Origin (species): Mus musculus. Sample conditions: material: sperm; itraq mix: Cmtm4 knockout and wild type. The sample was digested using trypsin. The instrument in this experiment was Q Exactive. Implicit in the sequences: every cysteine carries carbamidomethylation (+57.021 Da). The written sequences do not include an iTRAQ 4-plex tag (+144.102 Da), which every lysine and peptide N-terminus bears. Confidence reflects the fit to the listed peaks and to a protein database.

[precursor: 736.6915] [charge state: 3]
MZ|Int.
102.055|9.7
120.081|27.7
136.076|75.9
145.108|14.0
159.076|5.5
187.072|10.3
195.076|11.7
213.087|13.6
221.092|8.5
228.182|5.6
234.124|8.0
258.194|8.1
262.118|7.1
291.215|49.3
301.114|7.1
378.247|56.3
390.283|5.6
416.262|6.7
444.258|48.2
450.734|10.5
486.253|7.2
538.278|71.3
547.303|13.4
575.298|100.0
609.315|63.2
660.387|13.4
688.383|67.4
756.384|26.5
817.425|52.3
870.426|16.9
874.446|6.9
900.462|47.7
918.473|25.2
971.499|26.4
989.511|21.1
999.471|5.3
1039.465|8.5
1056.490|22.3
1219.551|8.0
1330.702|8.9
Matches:
- LGEMIETAYGENFACSK, probability 99%
Elemental formula: C90[13C]6H150N22[15N]2O31S2
Theoretical neutral mass: 2207.0482 Da
Share of listed intensity explained: 93%
Bond coverage: 15 of 16
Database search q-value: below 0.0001
Protein: Threonine synthase-like 1 (Thnsl1, Q8BH55)
Residues: 310-326
Peak labels: immonium E 102.055; immonium F 120.081; immonium Y 136.076; intact tag 145.108; internal GE-CO 159.076; internal GE 187.072; internal YG 221.092; internal NF-CO 234.124; b1 258.194; internal NF 262.118; y1 291.215; internal GEN 301.114; y2 378.247; a3 416.262; b3 444.258; y3 538.278; a4 547.303; b4 575.298; y4 609.315; a5 660.387; b5 688.383; y5 756.384; b6 817.425; y6 870.426; b7-H2O 900.462; b7 918.473; b8-H2O 971.499; b8 989.511; y7 999.471; y8-NH3 1039.465; y8 1056.490; y9 1219.551